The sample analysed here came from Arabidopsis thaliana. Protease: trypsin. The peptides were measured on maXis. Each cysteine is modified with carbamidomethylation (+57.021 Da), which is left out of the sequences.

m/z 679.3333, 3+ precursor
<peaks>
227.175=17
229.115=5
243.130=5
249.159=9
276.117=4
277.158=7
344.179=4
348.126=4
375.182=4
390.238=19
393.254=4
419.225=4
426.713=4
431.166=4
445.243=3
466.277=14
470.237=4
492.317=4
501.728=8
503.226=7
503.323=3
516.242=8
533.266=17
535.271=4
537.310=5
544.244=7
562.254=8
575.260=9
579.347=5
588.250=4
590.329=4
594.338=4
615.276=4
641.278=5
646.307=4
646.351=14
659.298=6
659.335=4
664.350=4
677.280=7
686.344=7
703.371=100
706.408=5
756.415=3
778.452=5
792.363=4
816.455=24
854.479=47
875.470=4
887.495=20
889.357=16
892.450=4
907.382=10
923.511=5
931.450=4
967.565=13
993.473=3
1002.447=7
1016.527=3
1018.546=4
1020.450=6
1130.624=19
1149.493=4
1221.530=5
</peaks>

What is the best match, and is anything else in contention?
AEM[Oxidation]TLDETLEALGLNANSK (secure, 99%)

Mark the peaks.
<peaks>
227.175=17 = ?
229.115=5 = ?
243.130=5 = ?
249.159=9 = ?
276.117=4 = ?
277.158=7 = ?
344.179=4 = int ETL
348.126=4 = b3+
375.182=4 = ?
390.238=19 = ?
393.254=4 = ?
419.225=4 = y4+
426.713=4 = ?
431.166=4 = ?
445.243=3 = ?
466.277=14 = ?
470.237=4 = ?
492.317=4 = ?
501.728=8 = ?
503.226=7 = ?
503.323=3 = ?
516.242=8 = y5-NH3+
533.266=17 = y5+
535.271=4 = ?
537.310=5 = ?
544.244=7 = b5-H2O+
562.254=8 = b5+
575.260=9 = ?
579.347=5 = ?
588.250=4 = ?
590.329=4 = ?
594.338=4 = ?
615.276=4 = ?
641.278=5 = ?
646.307=4 = ?
646.351=14 = y6+
659.298=6 = ?
659.335=4 = ?
664.350=4 = ?
677.280=7 = b6+
686.344=7 = y7-NH3+
703.371=100 = y7+
706.408=5 = ?
756.415=3 = ?
778.452=5 = ?
792.363=4 = ?
816.455=24 = y8+
854.479=47 = ?
875.470=4 = ?
887.495=20 = y9+
889.357=16 = b8-H2O+
892.450=4 = ?
907.382=10 = ?
923.511=5 = ?
931.450=4 = ?
967.565=13 = ?
993.473=3 = ?
1002.447=7 = b9-H2O+
1016.527=3 = y10+
1018.546=4 = ?
1020.450=6 = b9+
1130.624=19 = ?
1149.493=4 = b10+
1221.530=5 = ?
</peaks>
Probable co-eluting peptide: ILYIFQSVFVK, 2+, precursor 678.90. Ions: b2+ (227.175), b3+ (390.238), y4+ (492.317), b4+ (503.323), y5+ (579.347), b6+ (778.452), y7+ (854.479), y8+ (967.565), y9+ (1130.624)